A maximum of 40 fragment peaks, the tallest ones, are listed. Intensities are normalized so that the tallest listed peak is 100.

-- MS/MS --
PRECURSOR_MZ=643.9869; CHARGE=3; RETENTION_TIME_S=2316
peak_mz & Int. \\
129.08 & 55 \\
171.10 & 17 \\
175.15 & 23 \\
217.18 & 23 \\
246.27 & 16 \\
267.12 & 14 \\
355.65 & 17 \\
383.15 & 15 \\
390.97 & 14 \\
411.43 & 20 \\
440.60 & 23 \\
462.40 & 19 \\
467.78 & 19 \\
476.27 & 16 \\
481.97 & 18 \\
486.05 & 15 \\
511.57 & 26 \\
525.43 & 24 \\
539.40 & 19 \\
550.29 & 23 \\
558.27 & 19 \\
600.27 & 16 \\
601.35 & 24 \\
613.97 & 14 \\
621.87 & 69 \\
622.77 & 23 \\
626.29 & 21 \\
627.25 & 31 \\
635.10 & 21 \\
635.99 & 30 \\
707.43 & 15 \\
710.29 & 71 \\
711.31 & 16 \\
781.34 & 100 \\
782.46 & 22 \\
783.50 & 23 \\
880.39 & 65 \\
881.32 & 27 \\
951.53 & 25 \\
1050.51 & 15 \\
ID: MLKPAANGPAVVAC(+57.02)NTC(+57.02)R (0.90)
Chemical formula: C79H136N26O24S3
Calculated mass: 1928.9383 Da
Intensity explained: 44%
Bonds covered: 8 of 17
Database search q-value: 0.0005
Order not fixed by the main ion series: M1-G8, N15-C17
Interpreted peaks: y1 = 175.15 | y4 = 550.29 | y5 = 710.29 | y5^2 = 355.65 | y6 = 781.34 | y7 = 880.39 | y9 = 1050.51 | b8 = 783.50 | b10 = 951.53 | b10^2 = 476.27 | a2 = 217.18 | y5+i = 711.31 | y6+i = 782.46 | y7+i = 881.32

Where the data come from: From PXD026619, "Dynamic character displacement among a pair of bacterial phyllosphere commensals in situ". Species listed for the study: Rhizobium sp. Leaf68 and Sphingomonas sp. Leaf257. Proteins were proteolysed with trypsin. Mass spectrometer: Orbitrap Fusion. Fragmentation method: HCD. MS2 resolution: low (0.5 m/z tolerance).